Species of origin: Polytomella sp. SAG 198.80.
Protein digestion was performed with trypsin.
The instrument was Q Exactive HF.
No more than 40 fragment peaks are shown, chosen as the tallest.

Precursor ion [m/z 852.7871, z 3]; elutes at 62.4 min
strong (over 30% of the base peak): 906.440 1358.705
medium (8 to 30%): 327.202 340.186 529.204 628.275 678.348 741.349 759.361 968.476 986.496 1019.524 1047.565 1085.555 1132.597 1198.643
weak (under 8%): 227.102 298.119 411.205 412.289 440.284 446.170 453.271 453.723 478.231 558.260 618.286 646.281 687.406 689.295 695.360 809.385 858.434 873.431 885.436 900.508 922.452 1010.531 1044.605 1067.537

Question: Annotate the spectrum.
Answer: y4 = 478.231; y6 = 678.348; y7 = 809.385; y8 = 906.440; y8^2+ = 453.723; y9 = 1019.524; y10 = 1132.597; y12 = 1358.705; b3 = 327.202; b4 = 440.284; b8 = 885.436; b9 = 986.496; b10 = 1085.555; b11 = 1198.643; b9-H2O = 968.476; b10-H2O = 1067.537; a4 = 412.289; internal PE = 227.102; internal LPE = 340.186; internal PNSM[Oxidation] = 446.170; internal LPEL = 453.271; internal PMSIE = 558.260; internal PNSM[Oxidation]TV = 646.281; internal PMSIEM = 689.295

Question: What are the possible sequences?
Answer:
#1 VINIPNSM[Oxidation]TVLPELLPMSIEMAK: almost certain

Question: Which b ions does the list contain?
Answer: b3, b4, b8, b9, b10 and b11.

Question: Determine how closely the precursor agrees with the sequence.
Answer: Using the theoretical m/z of 852.7877, one obtains an error of -0.7 ppm.